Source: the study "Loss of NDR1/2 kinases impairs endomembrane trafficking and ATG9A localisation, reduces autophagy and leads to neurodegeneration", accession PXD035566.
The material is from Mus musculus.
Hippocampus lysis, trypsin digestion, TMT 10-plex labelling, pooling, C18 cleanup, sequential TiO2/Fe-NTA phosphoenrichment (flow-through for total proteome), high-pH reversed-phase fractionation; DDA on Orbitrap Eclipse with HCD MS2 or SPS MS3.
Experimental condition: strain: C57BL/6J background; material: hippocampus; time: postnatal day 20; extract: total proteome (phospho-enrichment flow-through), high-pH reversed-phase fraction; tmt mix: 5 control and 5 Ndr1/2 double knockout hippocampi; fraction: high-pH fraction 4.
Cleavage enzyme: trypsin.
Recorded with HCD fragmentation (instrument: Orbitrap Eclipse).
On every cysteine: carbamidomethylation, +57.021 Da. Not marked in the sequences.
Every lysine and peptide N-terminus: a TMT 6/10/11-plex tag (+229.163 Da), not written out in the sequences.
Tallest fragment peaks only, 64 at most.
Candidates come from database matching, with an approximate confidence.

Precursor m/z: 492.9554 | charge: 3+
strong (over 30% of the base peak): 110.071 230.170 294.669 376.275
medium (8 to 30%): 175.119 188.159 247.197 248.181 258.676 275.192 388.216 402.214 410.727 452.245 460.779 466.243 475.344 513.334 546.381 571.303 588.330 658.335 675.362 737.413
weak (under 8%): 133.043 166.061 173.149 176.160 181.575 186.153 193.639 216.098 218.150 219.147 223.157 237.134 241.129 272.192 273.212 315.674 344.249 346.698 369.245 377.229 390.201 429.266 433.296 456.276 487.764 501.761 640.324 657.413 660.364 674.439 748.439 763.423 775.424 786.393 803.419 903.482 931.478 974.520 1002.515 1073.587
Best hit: RSDSQQAVK, high, 99%
PTMs: only the fixed ones
Share of listed intensity explained: 56%
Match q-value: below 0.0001
Protein match: Sorting nexin-17 (Snx17, Q8BVL3)
Order not shown by the fragments: S2-D3
Assignments: 376.275 [y1] | 475.344 [y2] | 546.381 [y3] | 674.439 [y4] | 193.639 [b1 2+] | 588.330 [b3] | 294.669 [b3 2+] | 675.362 [b4] | 803.419 [b5] | 402.214 [b5 2+] | 931.478 [b6] | 466.243 [b6 2+] | 1002.515 [b7] | 501.761 [b7 2+] | 657.413 [y4-NH3] | 1073.587 [y8-H2O] | 456.276 [b2-NH3] | 571.303 [b3-NH3] | 658.335 [b4-NH3] | 786.393 [b5-NH3] | 775.424 [a5] | 903.482 [a6] | 974.520 [a7] | 230.170 [whole tag]